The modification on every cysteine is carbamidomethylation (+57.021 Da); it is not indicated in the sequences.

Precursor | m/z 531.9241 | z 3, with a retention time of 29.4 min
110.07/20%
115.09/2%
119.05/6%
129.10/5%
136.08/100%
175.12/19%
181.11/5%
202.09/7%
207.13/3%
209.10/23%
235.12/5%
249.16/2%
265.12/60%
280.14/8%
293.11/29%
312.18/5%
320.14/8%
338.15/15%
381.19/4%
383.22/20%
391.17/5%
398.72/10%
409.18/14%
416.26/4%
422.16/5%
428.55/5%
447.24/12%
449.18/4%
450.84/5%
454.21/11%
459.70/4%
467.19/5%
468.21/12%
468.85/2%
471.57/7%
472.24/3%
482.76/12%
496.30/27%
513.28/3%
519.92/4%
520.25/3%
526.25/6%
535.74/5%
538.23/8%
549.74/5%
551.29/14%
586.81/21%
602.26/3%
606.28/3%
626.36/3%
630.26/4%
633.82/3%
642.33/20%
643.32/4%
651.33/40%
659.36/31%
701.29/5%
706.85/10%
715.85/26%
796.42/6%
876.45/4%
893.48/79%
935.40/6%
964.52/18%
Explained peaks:
mz,ion
175.12,y_1 +R
312.18,y_2 +H
383.22,y_3 +A
496.30,y_4 +I
659.36,y_5 +Y
796.42,y_6 +H
398.72,y_6²⁺
893.48,y_7 +P
447.24,y_7²⁺
964.52,y_8 +A
482.76,y_8²⁺
551.29,y_9²⁺ +H
586.81,y_10²⁺ +A
651.33,y_11²⁺ +E
715.85,y_12²⁺ +E
293.11,b_2 +YE
422.16,b_3 +E
630.26,b_5 +AH
701.29,b_6 +A
935.40,b_8 +PH
468.21,b_8²⁺
549.74,b_9²⁺ +Y
606.28,b_10²⁺ +I
876.45,y_7-NH3
706.85,y_12-H2O²⁺
265.12,a_2
602.26,a_5
526.25,precursor-NH3³⁺
181.11,int(AH-CO)
207.13,int(PH-CO)
209.10,int(AH)
235.12,int(PH)
280.14,int(AHA)
320.14,int(EAH-H2O)
338.15,int(EAH)
409.18,int(EAHA)
467.19,int(EEAH)
110.07,Imm-H
136.08,Imm-Y
Interpretation: YEEAHAPHYIAHR
Probability correct: 0.99
Mods: none; Error: +1.3 ppm; Protein's organism: Homo sapiens; Precursor neutral mass: 1592.750 Da

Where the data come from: Biological source: Homo sapiens. The data were collected using HCD fragmentation.